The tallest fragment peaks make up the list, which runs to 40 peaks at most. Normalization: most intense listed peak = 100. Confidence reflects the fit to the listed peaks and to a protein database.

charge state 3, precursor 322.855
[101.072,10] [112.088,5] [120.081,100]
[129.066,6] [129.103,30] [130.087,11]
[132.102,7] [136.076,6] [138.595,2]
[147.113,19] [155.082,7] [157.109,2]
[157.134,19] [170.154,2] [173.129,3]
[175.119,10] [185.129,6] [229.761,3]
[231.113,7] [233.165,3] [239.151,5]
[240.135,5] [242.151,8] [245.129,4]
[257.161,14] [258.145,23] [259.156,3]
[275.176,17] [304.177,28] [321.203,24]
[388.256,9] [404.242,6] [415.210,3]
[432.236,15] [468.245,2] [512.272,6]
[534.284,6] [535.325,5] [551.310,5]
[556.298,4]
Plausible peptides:
1. RFQFLQK - secure
Mods: none | Elemental formula: C46H71N13O10 | Theoretical neutral mass: 965.5447 Da | Bond coverage: 5 of 6 | Protein: pre-rRNA 2'-O-ribose RNA methyltransferase FTSJ3 (Ftsj3, Q9DBE9) | Residues: 38-44 | Protein's organism: Mus musculus | Precursor neutral mass: 965.543 Da | Order taken from the database: R1-F2
Peak labels: 101.072 (imm(Q)); 112.088 (imm(R-NH3)); 120.081 (imm(F)); 129.103 (y1-H2O); 130.087 (y1-NH3); 147.113 (y1); 242.151 (int(LQ)); 257.161 (y2-H2O); 258.145 (y2-NH3); 275.176 (y2); 304.177 (b2); 388.256 (y3); 404.242 (a3); 415.210 (b3-NH3); 432.236 (b3); 535.325 (y4)

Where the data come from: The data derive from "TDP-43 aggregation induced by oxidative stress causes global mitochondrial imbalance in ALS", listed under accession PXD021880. The biological source of the sample is Mus musculus. Digestion of the proteins employed trypsin. Note that the instrument was Q Exactive HF. Multiply charged fragments may be listed at their singly charged m/z, since the data were charge-deconvoluted.